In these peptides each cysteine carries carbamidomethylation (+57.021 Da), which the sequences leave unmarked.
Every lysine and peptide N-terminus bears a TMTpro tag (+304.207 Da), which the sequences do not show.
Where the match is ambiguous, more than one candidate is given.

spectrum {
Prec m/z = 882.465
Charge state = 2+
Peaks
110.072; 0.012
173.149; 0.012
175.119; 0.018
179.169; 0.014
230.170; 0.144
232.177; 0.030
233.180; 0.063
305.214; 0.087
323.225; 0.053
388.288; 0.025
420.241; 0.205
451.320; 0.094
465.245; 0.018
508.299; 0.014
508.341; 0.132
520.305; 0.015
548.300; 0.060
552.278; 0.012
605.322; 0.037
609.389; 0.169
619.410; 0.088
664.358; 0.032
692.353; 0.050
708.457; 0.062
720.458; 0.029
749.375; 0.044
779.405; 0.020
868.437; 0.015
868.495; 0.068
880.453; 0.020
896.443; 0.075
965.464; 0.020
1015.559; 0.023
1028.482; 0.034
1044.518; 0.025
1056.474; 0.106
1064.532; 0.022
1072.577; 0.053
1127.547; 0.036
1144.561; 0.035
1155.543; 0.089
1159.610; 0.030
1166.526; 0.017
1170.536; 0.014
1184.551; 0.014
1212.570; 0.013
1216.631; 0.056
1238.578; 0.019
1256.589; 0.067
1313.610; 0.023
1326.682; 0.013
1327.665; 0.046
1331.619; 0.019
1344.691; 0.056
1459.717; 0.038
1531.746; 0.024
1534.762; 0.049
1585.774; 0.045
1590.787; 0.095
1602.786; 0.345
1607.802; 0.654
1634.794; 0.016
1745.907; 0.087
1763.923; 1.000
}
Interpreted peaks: 451.320 y1 | 508.341 y2 | 609.389 y3 | 708.457 y4 | 868.495 y5 | 1015.559 y6 | 1072.577 y7 | 1159.610 y8 | 1216.631 y9 | 1344.691 y10 | 420.241 b1 | 548.300 b2 | 605.322 b3 | 692.353 b4 | 749.375 b5 | 896.443 b6 | 1056.474 b7 | 1155.543 b8 | 1256.589 b9 | 1313.610 b10 | 1326.682 y10-H2O | 1327.665 y10-NH3 | 1238.578 b9-H2O | 520.305 a2 | 664.358 a4 | 1028.482 a7 | 1127.547 a8 | 1763.923 precursor | 305.214 intact tag
Possible identities:
* DQGSGFCVTGK | 99%
Intensity explained: 57% | Species: Python bivittatus | Observed mass: 1762.915 Da

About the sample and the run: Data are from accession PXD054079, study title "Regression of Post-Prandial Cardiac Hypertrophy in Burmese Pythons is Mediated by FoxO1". The specimen is from Python bivittatus. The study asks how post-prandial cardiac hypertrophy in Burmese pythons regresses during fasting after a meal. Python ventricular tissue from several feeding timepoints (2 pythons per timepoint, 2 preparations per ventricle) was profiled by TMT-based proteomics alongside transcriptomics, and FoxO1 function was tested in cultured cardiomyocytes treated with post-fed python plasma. Experimental condition: material: heart ventricle tissue; mixed: pooled feeding timepoints (TMT multiplex). Cleaved with trypsin. Instrument = Q Exactive HF-X. Fragments with a clear isotope pattern were recalculated as singly charged ions.